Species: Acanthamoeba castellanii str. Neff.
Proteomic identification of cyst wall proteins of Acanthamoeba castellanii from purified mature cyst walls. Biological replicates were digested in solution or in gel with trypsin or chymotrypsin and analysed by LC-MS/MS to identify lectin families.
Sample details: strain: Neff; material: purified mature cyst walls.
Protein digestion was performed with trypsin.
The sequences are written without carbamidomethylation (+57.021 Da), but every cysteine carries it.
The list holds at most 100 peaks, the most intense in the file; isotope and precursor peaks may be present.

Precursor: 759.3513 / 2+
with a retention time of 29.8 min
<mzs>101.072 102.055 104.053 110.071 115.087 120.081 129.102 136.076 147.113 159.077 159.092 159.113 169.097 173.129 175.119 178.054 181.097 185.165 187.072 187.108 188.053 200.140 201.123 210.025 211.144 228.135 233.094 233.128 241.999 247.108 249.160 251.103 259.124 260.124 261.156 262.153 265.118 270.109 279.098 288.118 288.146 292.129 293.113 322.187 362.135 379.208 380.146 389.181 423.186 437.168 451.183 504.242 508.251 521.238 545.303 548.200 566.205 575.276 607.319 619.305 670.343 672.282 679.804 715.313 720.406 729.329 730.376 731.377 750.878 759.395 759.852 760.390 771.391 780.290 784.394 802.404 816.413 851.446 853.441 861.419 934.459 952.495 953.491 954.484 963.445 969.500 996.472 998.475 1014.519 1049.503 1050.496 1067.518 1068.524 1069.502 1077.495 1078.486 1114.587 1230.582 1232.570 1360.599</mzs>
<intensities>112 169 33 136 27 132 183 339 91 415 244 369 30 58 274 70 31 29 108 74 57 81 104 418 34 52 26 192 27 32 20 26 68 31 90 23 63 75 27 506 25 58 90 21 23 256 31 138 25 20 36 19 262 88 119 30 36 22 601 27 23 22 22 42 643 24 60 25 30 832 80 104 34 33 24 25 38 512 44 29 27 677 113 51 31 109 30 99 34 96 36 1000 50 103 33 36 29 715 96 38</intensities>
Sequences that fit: {"TGEYDTMIVEGFR": 0.99}
Modifications: none | Elemental formula: C66H100N16O23S | Calculated mass: 1516.6868 Da | Mass error: +0.8 ppm | Bonds covered: 11 of 12 | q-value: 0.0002 | Protein match: Glutamate dehydrogenase (ACA1_376730, L8HFB5) | Protein positions: 49-61 | Organism: Acanthamoeba castellanii | Observed mass: 1516.688 Da | Residues the ladder does not order: T1-G2
Peak annotations: 175.12 y1, 322.19 y2, 379.21 y3, 508.25 y4, 607.32 y5, 720.41 y6, 851.45 y7, 952.50 y8, 1067.52 y9, 1230.58 y10, 159.08 b2, 288.12 b3, 451.18 b4, 566.21 b5, 1049.50 y9-H2O, 270.11 b3-H2O, 548.20 b5-H2O, 780.29 b7-H2O, 423.19 a4, 187.07 internal-GE, 233.09 internal-TM, 251.10 internal-YD-CO, 265.12 internal-EY-CO, 279.10 internal-YD, 293.11 internal-EY, 362.14 internal-YDT-H2O, 380.15 internal-YDT, 102.06 E immonium, 104.05 M immonium, 120.08 F immonium, 136.08 Y immonium, 953.49 y8 isotope, 1068.52 y9 isotope